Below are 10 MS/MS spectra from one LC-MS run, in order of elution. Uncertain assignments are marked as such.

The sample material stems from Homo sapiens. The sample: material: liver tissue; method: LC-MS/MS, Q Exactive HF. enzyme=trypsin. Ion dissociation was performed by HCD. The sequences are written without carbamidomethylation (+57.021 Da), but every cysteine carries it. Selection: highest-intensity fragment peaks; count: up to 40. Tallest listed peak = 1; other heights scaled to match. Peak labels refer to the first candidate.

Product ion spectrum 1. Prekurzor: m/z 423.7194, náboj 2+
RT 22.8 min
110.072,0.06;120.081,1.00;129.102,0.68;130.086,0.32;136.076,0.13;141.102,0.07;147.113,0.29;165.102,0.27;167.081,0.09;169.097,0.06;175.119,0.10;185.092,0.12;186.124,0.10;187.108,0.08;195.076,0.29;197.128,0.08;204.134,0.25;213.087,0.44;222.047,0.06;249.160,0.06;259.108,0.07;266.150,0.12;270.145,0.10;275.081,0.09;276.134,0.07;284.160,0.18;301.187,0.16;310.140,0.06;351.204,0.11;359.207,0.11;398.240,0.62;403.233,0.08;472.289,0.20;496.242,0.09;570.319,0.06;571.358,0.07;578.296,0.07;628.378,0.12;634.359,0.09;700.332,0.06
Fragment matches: y1 = 147.113; y2 = 204.134; y3 = 301.187; y4 = 398.240; y6 = 570.319; b7 = 700.332; y1-H2O = 129.102; y1-NH3 = 130.086; y2-H2O = 186.124; y2-NH3 = 187.108; y3-NH3 = 284.160; b2-H2O = 259.108; internal AP-CO = 141.102; internal AP = 169.097; internal APP = 266.150; internal TAP = 270.145; Imm-F = 120.081
Hits:
  FQ[Deamidated]TAPPGK | 65%
  FQTAPPGK isolated at M+1 | 35%
A deamidated peptide is hard to tell from a heavier isotope of the unmodified one.

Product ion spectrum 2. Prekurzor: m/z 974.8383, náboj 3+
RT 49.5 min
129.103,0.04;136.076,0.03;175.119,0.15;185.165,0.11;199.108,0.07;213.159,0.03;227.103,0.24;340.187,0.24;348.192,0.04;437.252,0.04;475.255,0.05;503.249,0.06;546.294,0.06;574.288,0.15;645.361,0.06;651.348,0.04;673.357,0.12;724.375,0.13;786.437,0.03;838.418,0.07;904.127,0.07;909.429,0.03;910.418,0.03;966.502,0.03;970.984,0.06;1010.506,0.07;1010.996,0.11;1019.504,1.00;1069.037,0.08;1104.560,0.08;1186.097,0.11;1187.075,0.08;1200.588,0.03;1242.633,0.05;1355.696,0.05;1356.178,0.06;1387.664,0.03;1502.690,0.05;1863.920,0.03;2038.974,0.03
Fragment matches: y1 = 175.119; y6 = 724.375; y7 = 838.418; y8 = 966.502; y11 = 1387.664; y12 = 1502.690; y16 2+ = 970.984; y17 2+ = 1019.504; y18 2+ = 1069.037; y19 2+ = 1104.560; y20 2+ = 1186.097; y21 2+ = 1242.633; y23 2+ = 1355.696; y23 3+ = 904.127; b2 = 213.159; b7 = 786.437; y17-H2O 2+ = 1010.506; y17-NH3 2+ = 1010.996; a2 = 185.165; internal PE-CO = 199.108; internal PE = 227.103; internal PEL = 340.187; internal LYA = 348.192; internal PPNK = 437.252; internal PELY = 503.249; internal PELYA = 574.288; internal PPNKVD = 651.348; internal PELYAV = 673.357; Imm-Y = 136.076
Hits:
  LVPELYAVPPNKVDEEYKNPHTVDR | 99%
Cleavages seen: 13 of 24
Stretches of unproven order: L1-V2, P3-E4, P10-V13, E15-Y17, P20-D24

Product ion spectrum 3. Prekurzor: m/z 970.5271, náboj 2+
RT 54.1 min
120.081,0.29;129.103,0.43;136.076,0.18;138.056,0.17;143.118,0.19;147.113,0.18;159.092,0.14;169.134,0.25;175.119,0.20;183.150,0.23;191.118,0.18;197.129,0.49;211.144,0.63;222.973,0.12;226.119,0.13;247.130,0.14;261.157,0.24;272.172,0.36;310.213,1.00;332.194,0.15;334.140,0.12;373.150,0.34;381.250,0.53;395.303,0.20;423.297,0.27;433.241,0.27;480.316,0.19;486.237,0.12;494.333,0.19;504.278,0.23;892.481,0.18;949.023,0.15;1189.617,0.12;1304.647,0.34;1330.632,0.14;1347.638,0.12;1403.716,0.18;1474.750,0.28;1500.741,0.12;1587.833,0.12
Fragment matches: y1 = 147.113; y2 = 261.157; y3 = 332.194; y4 = 433.241; y5 = 504.278; y11 = 1189.617; y12 = 1304.647; y13 = 1403.716; y14 = 1474.750; y15 = 1587.833; y17 2+ = 892.481; a1 = 129.103; internal PVI = 310.213; internal PVIA = 381.250; internal PVIAV = 480.316
Hits:
  [Carbamyl]-IPVIAVDSDKNQLATANK | 99%
Cleavages seen: 11 of 17
Stretches of unproven order: P2-V3, S8-L13

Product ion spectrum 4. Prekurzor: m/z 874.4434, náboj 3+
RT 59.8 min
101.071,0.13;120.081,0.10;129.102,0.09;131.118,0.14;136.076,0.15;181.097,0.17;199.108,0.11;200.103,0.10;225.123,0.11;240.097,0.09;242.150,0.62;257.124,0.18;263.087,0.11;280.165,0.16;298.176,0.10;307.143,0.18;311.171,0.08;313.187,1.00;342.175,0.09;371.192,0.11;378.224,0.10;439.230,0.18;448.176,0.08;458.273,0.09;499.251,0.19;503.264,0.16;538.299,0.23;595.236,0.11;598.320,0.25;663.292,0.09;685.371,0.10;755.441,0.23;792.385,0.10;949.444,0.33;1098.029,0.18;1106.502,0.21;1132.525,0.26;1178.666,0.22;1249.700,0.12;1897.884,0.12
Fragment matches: y2 = 307.143; y4 = 503.264; y5 = 663.292; y10 = 1106.502; y17 = 1897.884; y17 2+ = 949.444; y20 2+ = 1098.029; b2 = 242.150; b3 = 313.187; y1-H2O = 129.102; b2-NH3 = 225.123; internal PT-H2O = 181.097; internal PT = 199.108; internal QA = 200.103; internal PTV-H2O = 280.165; internal PTV = 298.176; Imm-Q = 101.071
Hits:
  IQALPTVPVTEEHVGSGLECPVCK isolated at M+1 | 90%
Cleavages seen: 8 of 23
Stretches of unproven order: I1-Q2, P5-V7, P8-V14, G15-E19, P21-V22, C23-K24

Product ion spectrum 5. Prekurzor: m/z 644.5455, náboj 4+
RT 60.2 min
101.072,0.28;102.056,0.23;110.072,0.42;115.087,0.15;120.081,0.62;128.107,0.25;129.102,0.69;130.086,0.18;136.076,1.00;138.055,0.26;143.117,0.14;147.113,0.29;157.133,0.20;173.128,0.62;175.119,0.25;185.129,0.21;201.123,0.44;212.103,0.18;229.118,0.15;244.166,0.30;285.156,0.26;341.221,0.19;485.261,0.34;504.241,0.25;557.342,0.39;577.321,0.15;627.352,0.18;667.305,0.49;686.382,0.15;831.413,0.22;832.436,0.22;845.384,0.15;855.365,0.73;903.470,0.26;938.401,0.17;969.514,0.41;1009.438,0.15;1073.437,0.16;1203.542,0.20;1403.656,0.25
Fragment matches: y1 = 147.113; y4 = 504.241; y5 = 667.305; y7 = 855.365; y9 = 1073.437; b2 = 201.123; b13 = 1403.656; y1-H2O = 129.102; y1-NH3 = 130.086; y8-CH4SO = 938.401; y9-CH4SO = 1009.438; a2 = 173.128; internal GGVA = 285.156; Imm-Q = 101.072; Imm-E = 102.056; Imm-H = 110.072; Imm-F = 120.081; Imm-Y = 136.076
Hits:
  VTYLVHNFEEGGGVAM[Oxidation]GMYNQDK | 90%
Cleavages seen: 7 of 22
Stretches of unproven order: V1-T2, Y3-G13, A15-M16, G17-M18, N20-D22

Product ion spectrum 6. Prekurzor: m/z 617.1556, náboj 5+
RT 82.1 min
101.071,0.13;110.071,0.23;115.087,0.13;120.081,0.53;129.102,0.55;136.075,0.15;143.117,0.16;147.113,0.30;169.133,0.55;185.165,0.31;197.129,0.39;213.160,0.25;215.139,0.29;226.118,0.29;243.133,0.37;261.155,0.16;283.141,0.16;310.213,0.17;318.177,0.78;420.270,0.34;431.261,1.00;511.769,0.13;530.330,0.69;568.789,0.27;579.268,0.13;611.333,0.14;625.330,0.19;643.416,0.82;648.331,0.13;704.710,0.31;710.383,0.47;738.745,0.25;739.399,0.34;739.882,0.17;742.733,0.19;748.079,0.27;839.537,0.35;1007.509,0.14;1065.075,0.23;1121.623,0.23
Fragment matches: y1 = 147.113; y2 = 261.155; y3 = 318.177; y4 = 431.261; y5 = 530.330; y6 = 643.416; y8 = 839.537; y8 2+ = 420.270; b2 = 243.133; b9 2+ = 511.769; b10 2+ = 568.789; b11 2+ = 625.330; b19 2+ = 1065.075; b19 3+ = 710.383; b20 2+ = 1121.623; b20 3+ = 748.079; y1-H2O = 129.102; a2 = 215.139; internal PV-CO = 169.133; internal VL-CO = 185.165; internal PV = 197.129; internal VL = 213.160; internal PQ = 226.118; internal IPV = 310.213; Imm-Q = 101.071; Imm-H = 110.071
Hits:
  IEASKNELHNLLDKPQLQGIPVLVLGNK isolated at M+1 | 90%
Cleavages seen: 12 of 27
Stretches of unproven order: I1-E2, A3-H9, L12-G19, P21-V22

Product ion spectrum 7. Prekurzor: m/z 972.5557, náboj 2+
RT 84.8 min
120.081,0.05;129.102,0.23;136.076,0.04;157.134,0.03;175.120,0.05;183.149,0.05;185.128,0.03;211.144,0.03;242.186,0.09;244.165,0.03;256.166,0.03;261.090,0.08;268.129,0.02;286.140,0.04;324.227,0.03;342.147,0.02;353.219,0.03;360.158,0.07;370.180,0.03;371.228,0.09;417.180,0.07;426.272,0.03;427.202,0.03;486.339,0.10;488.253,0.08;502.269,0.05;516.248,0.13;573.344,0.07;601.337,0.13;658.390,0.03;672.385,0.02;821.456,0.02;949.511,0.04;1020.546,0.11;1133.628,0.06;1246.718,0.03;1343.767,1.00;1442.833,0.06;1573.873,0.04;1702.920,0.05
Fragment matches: y1 = 175.120; y4 = 486.339; y6 = 658.390; y7 = 821.456; y8 = 949.511; y9 = 1020.546; y10 = 1133.628; y11 = 1246.718; y12 = 1343.767; y13 = 1442.833; y14 = 1573.873; y15 = 1702.920; b2 = 242.186; b3 = 371.228; b4 = 502.269; b5 = 601.337; b3-H2O = 353.219; a5 = 573.344; internal IA-CO = 157.134; internal PI-CO = 183.149; internal IA = 185.128; internal PI = 211.144; internal EM = 261.090; internal PII = 324.227; internal EMV-H2O = 342.147; internal EMV = 360.158; internal IIAQ = 426.272; internal KEMV = 488.253; Imm-Y = 136.076
Hits:
  LKEMVPIIAQYGDVLVR | 99%
Cleavages seen: 12 of 16
Stretches of unproven order: L1-K2, G12-D13, V14-V16

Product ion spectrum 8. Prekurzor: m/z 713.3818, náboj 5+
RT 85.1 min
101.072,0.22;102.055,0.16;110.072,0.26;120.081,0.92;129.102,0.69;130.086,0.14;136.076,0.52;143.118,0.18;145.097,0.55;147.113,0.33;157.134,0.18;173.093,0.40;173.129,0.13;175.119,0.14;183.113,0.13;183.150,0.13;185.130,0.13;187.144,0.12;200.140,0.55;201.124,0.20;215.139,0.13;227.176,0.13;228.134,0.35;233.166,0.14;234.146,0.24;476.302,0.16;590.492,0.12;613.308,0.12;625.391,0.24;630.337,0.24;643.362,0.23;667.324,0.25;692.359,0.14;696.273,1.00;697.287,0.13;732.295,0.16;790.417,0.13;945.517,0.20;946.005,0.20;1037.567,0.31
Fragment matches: y1 = 147.113; y2 = 234.146; y6 = 692.359; y16 2+ = 945.517; y18 2+ = 1037.567; b2 = 173.093; y1-H2O = 129.102; y1-NH3 = 130.086; a2 = 145.097; Imm-Q = 101.072; Imm-E = 102.055
Hits:
  TAIKEQLDSSNSTIAILQTEKDKLELEITDSK isolated at M+1 | 55%

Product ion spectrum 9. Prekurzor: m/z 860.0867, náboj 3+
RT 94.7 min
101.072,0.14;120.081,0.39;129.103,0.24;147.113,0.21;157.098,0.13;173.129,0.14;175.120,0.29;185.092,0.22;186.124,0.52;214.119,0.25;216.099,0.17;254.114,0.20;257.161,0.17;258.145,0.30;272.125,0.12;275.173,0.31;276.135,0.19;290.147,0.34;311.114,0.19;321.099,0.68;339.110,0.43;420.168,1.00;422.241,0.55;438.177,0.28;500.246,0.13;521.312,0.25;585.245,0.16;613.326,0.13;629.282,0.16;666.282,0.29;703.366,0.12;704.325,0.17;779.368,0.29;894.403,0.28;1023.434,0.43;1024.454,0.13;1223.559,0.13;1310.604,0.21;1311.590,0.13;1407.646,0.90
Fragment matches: y1 = 175.120; y2 = 290.147; y5 = 666.282; y6 = 779.368; y7 = 894.403; y8 = 1023.434; y10 = 1223.559; y11 = 1310.604; y12 = 1407.646; y12 2+ = 704.325; b2 = 214.119; b5 = 500.246; b6 = 613.326; a2 = 186.124; internal PS-CO = 157.098; internal PS = 185.092; internal NT = 216.099; internal PSS-H2O = 254.114; internal PSS = 272.125; internal PSSIED = 629.282; Imm-Q = 101.072; Imm-F = 120.081
Hits:
  NVNTALNTTQIPSSIEDIFNDDR isolated at M+1 | 90%
Cleavages seen: 12 of 22
Stretches of unproven order: N1-V2, N3-A5, N7-I11, S14-I15, F19-D21

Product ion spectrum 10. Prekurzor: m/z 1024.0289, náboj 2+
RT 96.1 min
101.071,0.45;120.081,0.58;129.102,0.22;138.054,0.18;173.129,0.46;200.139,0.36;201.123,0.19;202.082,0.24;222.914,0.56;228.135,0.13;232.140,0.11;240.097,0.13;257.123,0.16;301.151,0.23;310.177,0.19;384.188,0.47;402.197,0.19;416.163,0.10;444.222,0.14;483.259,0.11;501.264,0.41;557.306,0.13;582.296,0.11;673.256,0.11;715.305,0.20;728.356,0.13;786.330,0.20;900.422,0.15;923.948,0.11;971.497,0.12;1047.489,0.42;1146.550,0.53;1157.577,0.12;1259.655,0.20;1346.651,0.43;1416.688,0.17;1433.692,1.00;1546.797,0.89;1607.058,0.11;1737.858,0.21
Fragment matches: y2 = 310.177; y7 = 900.422; y8 = 1047.489; y9 = 1146.550; y10 = 1259.655; y11 = 1346.651; y12 = 1433.692; y13 = 1546.797; b2 = 201.123; b4 = 402.197; b5 = 501.264; b16 = 1737.858; y1-H2O = 129.102; y12-NH3 = 1416.688; b4-H2O = 384.188; b5-H2O = 483.259; a2 = 173.129; internal SN = 202.082; internal VSN = 301.151; Imm-F = 120.081
Hits:
  TVSNVISSIVFGDRFDYK | 99%
Cleavages seen: 10 of 17
Stretches of unproven order: T1-V2, S3-N4, G12-D16, Y17-K18